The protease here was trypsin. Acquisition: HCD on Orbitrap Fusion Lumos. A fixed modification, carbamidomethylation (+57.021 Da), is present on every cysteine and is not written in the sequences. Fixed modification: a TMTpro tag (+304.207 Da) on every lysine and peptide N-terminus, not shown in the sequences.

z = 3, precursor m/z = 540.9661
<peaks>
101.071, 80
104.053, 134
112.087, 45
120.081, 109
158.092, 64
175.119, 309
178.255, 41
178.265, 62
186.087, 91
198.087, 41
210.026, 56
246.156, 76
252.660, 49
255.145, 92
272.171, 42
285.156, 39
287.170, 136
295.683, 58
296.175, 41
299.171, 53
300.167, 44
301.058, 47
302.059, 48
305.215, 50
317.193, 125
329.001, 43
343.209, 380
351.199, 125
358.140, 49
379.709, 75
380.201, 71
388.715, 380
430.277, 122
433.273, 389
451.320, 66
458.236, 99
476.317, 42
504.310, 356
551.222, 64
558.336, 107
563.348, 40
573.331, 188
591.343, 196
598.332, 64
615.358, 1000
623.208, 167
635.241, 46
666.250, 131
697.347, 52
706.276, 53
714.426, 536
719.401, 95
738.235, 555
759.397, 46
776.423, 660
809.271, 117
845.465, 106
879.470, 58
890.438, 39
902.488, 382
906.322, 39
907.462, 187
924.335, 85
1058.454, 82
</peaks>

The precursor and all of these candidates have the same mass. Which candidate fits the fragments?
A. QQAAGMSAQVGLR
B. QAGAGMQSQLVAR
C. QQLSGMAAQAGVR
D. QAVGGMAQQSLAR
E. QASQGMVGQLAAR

The answer is E. Matched b and y ions by option: 2 for A, 4 for B, 2 for C, 4 for D and 15 for E.

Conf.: secure, 99%
Fragment annotation: y1 (175.119), y2 (246.156), y3 (317.193), y4 (430.277), y5 (558.336), y6 (615.358), y7 (714.426), y8 (845.465), y9 (902.488), b1 (433.273), b2 (504.310), b3 (591.343), b4 (719.401), b5 (776.423), b6 (907.462), y1-NH3 (158.092), y3-NH3 (300.167), y6-NH3 (598.332), b3-H2O (573.331), b5-NH3 (759.397), b6-NH3 (890.438), a2 (476.317), a3 (563.348), a6 (879.470), int QG (186.087), int VGQ (285.156), int GQL (299.171), immonium Q (101.071), immonium M (104.053), immonium R-NH3 (112.087), intact tag (305.215)